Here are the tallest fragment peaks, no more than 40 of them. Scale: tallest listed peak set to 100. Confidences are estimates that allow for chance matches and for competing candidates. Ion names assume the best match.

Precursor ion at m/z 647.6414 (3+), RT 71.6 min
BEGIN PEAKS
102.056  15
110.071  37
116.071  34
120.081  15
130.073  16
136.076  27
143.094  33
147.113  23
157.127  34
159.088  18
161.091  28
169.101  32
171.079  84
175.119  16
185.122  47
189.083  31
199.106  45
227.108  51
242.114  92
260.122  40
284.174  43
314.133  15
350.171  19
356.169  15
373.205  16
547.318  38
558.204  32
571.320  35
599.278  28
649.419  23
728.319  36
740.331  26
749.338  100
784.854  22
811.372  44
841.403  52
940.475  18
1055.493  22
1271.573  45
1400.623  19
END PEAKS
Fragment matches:
749.338	y13++
242.114	b3-H2O
171.079	b2-H2O
841.403	y7
1271.573	y11
284.174	y2
260.122	b3
110.071	immonium H
728.319	y6
558.204	int. PESED
189.083	b2
161.091	a2
599.278	y5
740.331	y13-H2O++
147.113	y1
784.854	y14++
1055.493	y9
1400.623	y12
940.475	y8
373.205	b4
102.056	immonium E
314.133	int. PES
Matches:
* STALAPESEDVLEAEDHK - 0.99
Error: +0.7 ppm | Share of listed intensity explained: 60% | Bonds covered: 13 of 17 | Protein: Guanylate binding protein 1 (GBP1, A0A8V0YJ63) | Position in protein: 234-251 | Protein's organism: Gallus gallus | Residues the ladder does not order: S1-T2, S8-E9, A14-D16

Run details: The sample under study is from Gallus gallus. Conditions of this sample: strain: specific-pathogen-free White Leghorn; material: spleen; time: 4 days post-infection. The protease used was trypsin. The spectra were recorded on Q Exactive.